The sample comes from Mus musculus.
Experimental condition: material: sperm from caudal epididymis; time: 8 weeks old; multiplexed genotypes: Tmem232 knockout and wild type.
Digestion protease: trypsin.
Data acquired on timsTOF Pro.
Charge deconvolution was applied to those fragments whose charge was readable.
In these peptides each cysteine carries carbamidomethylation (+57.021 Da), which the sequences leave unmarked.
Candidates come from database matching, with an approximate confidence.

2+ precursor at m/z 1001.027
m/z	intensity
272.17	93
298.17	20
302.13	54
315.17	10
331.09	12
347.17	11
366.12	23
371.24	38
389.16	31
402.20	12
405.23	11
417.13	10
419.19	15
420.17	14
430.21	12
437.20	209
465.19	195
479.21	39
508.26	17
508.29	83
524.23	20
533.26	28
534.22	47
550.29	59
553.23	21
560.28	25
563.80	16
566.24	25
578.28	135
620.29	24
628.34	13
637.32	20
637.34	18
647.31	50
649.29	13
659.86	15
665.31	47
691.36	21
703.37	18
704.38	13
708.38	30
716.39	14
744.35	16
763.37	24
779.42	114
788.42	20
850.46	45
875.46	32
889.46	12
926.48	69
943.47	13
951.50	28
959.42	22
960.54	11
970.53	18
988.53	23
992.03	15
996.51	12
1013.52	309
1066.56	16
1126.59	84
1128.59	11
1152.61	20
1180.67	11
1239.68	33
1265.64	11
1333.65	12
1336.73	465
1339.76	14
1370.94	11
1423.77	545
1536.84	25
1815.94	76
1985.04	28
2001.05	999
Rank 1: VSDYISPLLSFAAEHVPR, confident, 99%
Formula: C92H141N23O27; Intensity explained: 85%; Bond coverage: 15 of 17; Measured neutral mass: 2000.039 Da; Residues the ladder does not order: S2-D3, P17-R18
Annotated peaks:
272.17	y2
371.24	y3
508.29	y4
637.34	y5
708.38	y6
779.42	y7
926.48	y8
1013.52	y9
1126.59	y10
563.80	y10++
1239.68	y11
1336.73	y12
1423.77	y13
1536.84	y14
850.46	y15++
951.50	y17++
302.13	b3
465.19	b4
578.28	b5
665.31	b6
875.46	b8
988.53	b9
691.36	y6-NH3
996.51	y9-NH3
659.86	y12-H2O++
703.37	y13-H2O++
560.28	b5-H2O
647.31	b6-H2O
744.35	b7-H2O
970.53	b9-H2O
437.20	a4
550.29	a5
637.32	a6
960.54	a9
992.03	p-H2O++
2001.05	p
419.19	FAAE internal
479.21	SDYI internal